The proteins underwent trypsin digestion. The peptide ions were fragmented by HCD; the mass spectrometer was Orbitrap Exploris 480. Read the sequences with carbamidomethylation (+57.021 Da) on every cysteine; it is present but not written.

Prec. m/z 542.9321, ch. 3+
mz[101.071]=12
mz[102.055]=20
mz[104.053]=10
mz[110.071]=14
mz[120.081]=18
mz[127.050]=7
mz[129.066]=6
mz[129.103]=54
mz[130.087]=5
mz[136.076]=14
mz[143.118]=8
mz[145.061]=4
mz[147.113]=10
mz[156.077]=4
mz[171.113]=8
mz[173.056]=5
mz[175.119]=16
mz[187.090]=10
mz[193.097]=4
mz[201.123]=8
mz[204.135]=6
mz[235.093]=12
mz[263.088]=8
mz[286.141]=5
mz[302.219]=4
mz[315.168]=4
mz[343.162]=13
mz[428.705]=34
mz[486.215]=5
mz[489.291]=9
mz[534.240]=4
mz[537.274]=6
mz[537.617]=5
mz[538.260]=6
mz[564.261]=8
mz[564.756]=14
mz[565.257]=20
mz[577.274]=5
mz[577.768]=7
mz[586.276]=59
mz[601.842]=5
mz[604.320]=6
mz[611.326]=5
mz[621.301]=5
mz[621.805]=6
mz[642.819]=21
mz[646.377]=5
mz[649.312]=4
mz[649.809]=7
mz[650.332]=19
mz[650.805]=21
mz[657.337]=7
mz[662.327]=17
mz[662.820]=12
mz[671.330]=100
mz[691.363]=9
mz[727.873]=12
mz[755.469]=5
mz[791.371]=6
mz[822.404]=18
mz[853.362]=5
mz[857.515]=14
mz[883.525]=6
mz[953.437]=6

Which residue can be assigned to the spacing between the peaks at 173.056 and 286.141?
A difference of 113.085 is observed; it matches leucine or isoleucine (L/I), residue mass 113.084.

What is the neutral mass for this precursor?
It is 1625.774 Da, since (m/z − 1.00728) × 3 gives that value.

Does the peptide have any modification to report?
No.

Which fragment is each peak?
H immonium: 110.071
internal-IG-CO: 143.118
a2: 145.061
internal-IG: 171.113
b2: 173.056
y1: 175.119
internal-IS: 201.123
b3: 286.141
a4: 315.168
b4: 343.162
y7++: 428.705
y8++: 486.215
y4: 489.291
y10-H2O++: 577.274
y10-NH3++: 577.768
y10++: 586.276
y5: 604.320
y11++: 642.819
y12-H2O++: 662.327
y12-NH3++: 662.820
y12++: 671.330
y13++: 727.873

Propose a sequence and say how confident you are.
GDIGISIDHDDGTRR 99%

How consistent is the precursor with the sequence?
The calculated m/z comes out at 542.9325, for an error of -0.8 ppm.

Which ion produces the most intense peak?
At m/z 671.330 the ion is y12++, which denotes the last 12 residues (GISIDHDDGTRR), charge 2+.

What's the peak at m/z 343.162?
Peak at m/z 343.162, assigned b4: the first 4 residues (GDIG), charge 1+.